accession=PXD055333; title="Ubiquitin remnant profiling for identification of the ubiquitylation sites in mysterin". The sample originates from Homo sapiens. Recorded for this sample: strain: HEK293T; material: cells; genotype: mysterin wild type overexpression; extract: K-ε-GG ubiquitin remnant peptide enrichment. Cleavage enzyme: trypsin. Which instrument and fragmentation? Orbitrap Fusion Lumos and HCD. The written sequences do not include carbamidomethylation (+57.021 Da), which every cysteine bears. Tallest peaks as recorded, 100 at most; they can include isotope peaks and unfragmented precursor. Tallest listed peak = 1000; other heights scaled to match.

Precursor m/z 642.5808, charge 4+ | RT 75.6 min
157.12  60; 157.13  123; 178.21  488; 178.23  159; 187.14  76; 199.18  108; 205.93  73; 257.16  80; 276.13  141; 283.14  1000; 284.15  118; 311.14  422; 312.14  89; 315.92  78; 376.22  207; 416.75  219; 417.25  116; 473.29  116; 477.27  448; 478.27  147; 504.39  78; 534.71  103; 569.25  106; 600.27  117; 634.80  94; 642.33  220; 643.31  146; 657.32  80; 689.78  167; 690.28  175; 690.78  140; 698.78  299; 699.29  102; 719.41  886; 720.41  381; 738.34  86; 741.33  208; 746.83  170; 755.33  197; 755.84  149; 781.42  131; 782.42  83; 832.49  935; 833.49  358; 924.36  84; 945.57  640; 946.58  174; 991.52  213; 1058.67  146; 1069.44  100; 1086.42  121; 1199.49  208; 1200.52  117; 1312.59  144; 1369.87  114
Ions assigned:
* 283.14 = a2
* 832.49 = y6
* 719.41 = y5
* 945.57 = y7
* 477.27 = y4
* 311.14 = b2
* 720.41 = y5 iso1
* 833.49 = y6 iso1
* 698.78 = b11++
* 416.75 = y6++
* 991.52 = y16++
* 376.22 = y3
* 755.33 = b12++
* 690.28 = b11-NH3++
* 946.58 = y7 iso1
* 746.83 = b12-NH3++
* 689.78 = b11-H2O++
* 755.84 = b12++ iso1
* 478.27 = y4 iso1
* 1058.67 = y8
* 276.13 = int FQ
* 690.78 = b11-NH3++ iso1
* 284.15 = a2 iso1
* 417.25 = y6++ iso1
* 473.29 = y7++
* 699.29 = b11++ iso1
* 312.14 = b2 iso1
* 257.16 = y2-H2O
First choice: FYFQCEGHEPTLLLIK(+114.04)TTQK, probability 0.99
Mods: a diglycine remnant of ubiquitin on K16
Monoisotopic mass: 2566.2890 Da
Backbone bonds with an ion: 9 of 19
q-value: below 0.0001
From protein: TBC1 domain family member 24 (TBC1D24, Q9ULP9)
Taxon: Homo sapiens
Order not shown by the fragments: F1-Y2, F3-Q4, C5-T11, T18-K20